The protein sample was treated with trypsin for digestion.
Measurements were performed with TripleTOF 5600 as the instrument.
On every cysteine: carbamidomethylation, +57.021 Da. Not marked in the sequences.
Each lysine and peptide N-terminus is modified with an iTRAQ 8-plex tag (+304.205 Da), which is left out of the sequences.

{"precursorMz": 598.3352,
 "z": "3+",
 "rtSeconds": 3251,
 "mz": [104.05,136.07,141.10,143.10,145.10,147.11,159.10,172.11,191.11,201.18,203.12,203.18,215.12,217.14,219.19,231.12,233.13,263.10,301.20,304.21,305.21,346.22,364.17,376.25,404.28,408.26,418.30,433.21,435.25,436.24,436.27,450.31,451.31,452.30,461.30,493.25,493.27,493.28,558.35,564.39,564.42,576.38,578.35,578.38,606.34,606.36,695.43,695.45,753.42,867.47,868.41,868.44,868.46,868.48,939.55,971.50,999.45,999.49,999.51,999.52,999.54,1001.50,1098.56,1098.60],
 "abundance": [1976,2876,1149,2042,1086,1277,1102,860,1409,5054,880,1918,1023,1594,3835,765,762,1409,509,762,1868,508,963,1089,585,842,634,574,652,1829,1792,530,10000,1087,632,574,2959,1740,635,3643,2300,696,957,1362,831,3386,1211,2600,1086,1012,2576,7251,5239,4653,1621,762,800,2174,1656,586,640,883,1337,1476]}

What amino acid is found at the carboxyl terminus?
K = lysine.

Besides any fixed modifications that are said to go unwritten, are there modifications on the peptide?
The answer is no.

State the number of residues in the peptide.
The peptide has 10 residues.

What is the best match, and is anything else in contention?
MGLFDMVMIK
Match confidence: 0.99

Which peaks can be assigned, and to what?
{"104.05": "imm M", "305.21": "intact tag", "408.26": "a1", "433.21": "int. GLFD", "451.31": "y1", "493.28": "b2", "564.39": "y2", "606.36": "b3", "695.45": "y3", "753.42": "b4", "868.46": "b5", "971.50": "a6", "999.49": "b6", "1098.56": "b7"}

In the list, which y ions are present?
y1, y2 and y3.

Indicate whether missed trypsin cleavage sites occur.
It has none.